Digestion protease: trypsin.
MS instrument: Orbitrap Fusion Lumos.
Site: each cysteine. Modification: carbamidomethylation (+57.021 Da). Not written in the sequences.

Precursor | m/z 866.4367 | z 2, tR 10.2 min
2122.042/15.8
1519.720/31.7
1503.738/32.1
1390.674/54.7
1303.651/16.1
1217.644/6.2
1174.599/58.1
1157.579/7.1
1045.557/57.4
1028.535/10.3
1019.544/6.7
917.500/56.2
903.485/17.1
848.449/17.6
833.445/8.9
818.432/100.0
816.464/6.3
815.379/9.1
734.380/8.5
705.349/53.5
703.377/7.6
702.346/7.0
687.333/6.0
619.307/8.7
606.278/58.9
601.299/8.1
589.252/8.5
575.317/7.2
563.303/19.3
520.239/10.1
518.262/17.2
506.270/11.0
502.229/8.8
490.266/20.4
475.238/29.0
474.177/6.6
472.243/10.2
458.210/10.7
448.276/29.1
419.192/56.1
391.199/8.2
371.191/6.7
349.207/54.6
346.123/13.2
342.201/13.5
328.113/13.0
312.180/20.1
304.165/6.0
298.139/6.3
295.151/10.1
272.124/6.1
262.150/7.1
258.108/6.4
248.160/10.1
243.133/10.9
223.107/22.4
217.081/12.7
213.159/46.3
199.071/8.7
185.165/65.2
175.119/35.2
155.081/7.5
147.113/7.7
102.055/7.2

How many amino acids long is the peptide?
The peptide is 14 residues long.

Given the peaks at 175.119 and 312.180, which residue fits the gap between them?
With a residue mass of 137.059, histidine (H) matches the gap of 137.061.

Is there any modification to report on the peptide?
Negative.

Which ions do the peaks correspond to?
y1+ +R 175.12; y2+ +H 312.18; y3+ +Y 475.24; y4+ +M 606.28; y5+ +V 705.35; y6+ +L 818.43; y7+ +V 917.50; y8+ +Q 1045.56; y9+ +E 1174.60; y10+ +E 1303.65; y11+ +S 1390.67; y12+ +E 1519.72; b2+ +VL 213.16; b3+ +E 342.20; b7+ 815.38; y2-NH3+ 295.15; y3-NH3+ 458.21; y4-NH3+ 589.25; y8-NH3+ 1028.54; y9-NH3+ 1157.58; a2+ 185.17; int. ES-H2O 199.07; int. ES 217.08; int. LE 243.13; int. EQ 258.11; int. ESE-H2O 328.11; int. ESE 346.12; immonium E 102.06

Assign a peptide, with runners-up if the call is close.
VLESEEQVLVMYHR, probability 99%

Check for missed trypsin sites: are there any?
No.

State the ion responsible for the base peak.
m/z 818.432 represents y6+, namely the last 6 residues (LVMYHR), charge 1+.

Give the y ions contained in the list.
y1, y2, y3, y4, y5, y6, y7, y8, y9, y10, y11 and y12.

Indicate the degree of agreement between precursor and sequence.
The calculated m/z equals 866.4404; accordingly, the error equals -4.2 ppm.